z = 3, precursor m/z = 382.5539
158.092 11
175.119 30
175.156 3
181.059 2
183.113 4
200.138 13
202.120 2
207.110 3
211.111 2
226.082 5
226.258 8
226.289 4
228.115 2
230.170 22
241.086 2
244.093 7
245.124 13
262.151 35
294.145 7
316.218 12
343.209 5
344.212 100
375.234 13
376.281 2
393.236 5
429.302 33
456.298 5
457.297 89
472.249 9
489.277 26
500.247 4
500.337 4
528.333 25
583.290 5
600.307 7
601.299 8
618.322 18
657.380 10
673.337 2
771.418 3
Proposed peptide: (tmt)-NLAENISR
ID confidence: secure
Formula: C45[13C]4H85N14[15N]O16 | Calculated monoisotopic mass: 1144.6403 Da | Error: -0.4 ppm | Explained intensity: 86% | Cleavages seen: 7 of 7 | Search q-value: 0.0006 | Observed mass: 1144.640 Da | Residues whose order the peaks leave open: none
Annotation: y1-NH3 = 158.092, y1 = 175.119, internal EN-H2O = 226.082, whole tag = 230.170, internal EN = 244.093, y2-NH3 = 245.124, y2 = 262.151, a1 = 316.218, b1 = 344.212, y3 = 375.234, a2 = 429.302, b2 = 457.297, y4-NH3 = 472.249, y4 = 489.277, a3 = 500.337, b3 = 528.333, y5-H2O = 600.307, y5-NH3 = 601.299, y5 = 618.322, b4 = 657.380, b5 = 771.418

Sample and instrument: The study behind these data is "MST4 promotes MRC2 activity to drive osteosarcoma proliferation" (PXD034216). Sample origin: Homo sapiens. Conditions of this sample: strain: SaOS-2; material: osteosarcoma cells; tmt mix: MST4 overexpression and empty vector control, three replicates each. Protease used: trypsin. For these measurements the instrument was Orbitrap Fusion and fragmentation was done by HCD.